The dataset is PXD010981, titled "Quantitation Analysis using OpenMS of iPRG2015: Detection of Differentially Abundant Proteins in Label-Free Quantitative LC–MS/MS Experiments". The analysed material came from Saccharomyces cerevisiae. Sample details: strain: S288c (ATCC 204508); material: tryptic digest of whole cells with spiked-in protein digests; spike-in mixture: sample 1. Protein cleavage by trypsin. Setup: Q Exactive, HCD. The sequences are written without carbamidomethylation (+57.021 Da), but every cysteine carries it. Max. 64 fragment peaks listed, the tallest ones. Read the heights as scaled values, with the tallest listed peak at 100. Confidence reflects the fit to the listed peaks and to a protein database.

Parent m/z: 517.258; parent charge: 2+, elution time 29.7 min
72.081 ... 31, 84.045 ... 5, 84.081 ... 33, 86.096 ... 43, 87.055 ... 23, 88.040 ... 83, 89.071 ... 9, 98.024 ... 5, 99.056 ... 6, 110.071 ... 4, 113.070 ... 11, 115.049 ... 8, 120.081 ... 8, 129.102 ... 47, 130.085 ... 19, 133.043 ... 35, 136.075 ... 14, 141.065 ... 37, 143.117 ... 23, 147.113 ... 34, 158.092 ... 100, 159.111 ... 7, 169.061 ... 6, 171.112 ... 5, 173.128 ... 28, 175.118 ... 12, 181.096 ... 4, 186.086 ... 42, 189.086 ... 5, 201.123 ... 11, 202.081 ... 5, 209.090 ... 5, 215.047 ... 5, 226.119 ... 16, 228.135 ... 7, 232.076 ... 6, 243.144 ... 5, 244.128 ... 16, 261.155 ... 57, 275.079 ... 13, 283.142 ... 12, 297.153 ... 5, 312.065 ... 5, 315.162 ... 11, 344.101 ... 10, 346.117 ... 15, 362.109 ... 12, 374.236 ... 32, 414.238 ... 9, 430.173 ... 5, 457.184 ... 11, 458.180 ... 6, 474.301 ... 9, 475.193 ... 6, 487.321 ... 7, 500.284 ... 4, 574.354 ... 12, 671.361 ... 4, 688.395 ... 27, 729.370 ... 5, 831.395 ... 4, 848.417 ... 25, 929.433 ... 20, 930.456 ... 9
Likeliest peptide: NACNSIINK
Match confidence: very strong, 99%
Chemical formula: C41H72N14O15S; Calculated mass: 1032.5022 Da; Bond coverage: 7 of 8; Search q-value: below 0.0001; Source protein: DNA-directed RNA polymerase II subunit RPB11 (RPB11, P38902); Protein positions: 89-97; Protein's organism: Saccharomyces cerevisiae; Order not shown by the fragments: N1-A2
Peak labels: {"84.081": "imm. K-17", "86.096": "imm. L/I", "87.055": "a1", "129.102": "y1-18", "130.085": "y1-17", "133.043": "imm. C(cam)", "147.113": "y1", "158.092": "a2", "169.061": "b2-17", "173.128": "internal SI-28", "186.086": "b2", "201.123": "internal SI", "202.081": "internal NS", "228.135": "internal IN", "232.076": "internal AC", "243.144": "y2-18", "244.128": "y2-17", "261.155": "y2", "275.079": "internal CN", "297.153": "internal NSI-18", "315.162": "internal NSI", "344.101": "internal CNS-18", "346.117": "b3", "362.109": "internal CNS", "374.236": "y3", "475.193": "internal CNSI", "487.321": "y4", "574.354": "y5", "671.361": "y6-17", "688.395": "y6", "831.395": "y7-17", "848.417": "y7"}